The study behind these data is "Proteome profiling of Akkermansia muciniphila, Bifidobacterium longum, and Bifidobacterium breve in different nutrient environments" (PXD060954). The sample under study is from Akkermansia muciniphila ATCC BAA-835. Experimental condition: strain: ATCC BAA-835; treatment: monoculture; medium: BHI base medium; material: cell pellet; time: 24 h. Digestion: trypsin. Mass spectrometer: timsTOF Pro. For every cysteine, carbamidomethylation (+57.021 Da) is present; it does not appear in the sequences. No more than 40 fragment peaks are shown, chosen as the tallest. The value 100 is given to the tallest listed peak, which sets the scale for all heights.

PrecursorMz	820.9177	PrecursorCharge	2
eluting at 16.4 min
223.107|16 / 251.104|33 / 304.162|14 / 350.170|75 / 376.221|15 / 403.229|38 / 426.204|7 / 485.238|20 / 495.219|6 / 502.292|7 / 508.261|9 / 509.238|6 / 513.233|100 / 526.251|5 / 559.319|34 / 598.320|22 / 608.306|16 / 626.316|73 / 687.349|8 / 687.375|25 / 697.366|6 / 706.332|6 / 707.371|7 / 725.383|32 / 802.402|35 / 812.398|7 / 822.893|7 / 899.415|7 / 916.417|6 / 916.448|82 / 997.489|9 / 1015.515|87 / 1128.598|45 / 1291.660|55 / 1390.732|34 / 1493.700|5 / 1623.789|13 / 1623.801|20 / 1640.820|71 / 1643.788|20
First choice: SYVYIVNDQGVVER
Confidence: firm, 99%
Alternative assignments: none
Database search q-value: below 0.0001 | Protein: Efflux transporter, RND family, MFP subunit (Amuc_2029, B2UP68) | Location: 318-331 | Species: Akkermansia muciniphila | Measured neutral mass: 1639.821 Da | Stretches of unproven order: S1-Y2, E13-R14
Annotation: {"a2": 223.107, "b2": 251.104, "y2": 304.162, "b3": 350.170, "internal-VYI": 376.221, "y3": 403.229, "internal-YVY": 426.204, "a4": 485.238, "b4-H2O": 495.219, "y4": 502.292, "y9++": 508.261, "b4": 513.233, "y5": 559.319, "a5": 598.320, "b5-H2O": 608.306, "b5": 626.316, "y12-NH3++": 687.349, "y6": 687.375, "b6-H2O": 707.371, "b6": 725.383, "y7": 802.402, "p-NH3++": 812.398, "y8-NH3": 899.415, "y8": 916.448, "y9": 1015.515, "y10": 1128.598, "y11": 1291.660, "y12": 1390.732, "p": 1640.820}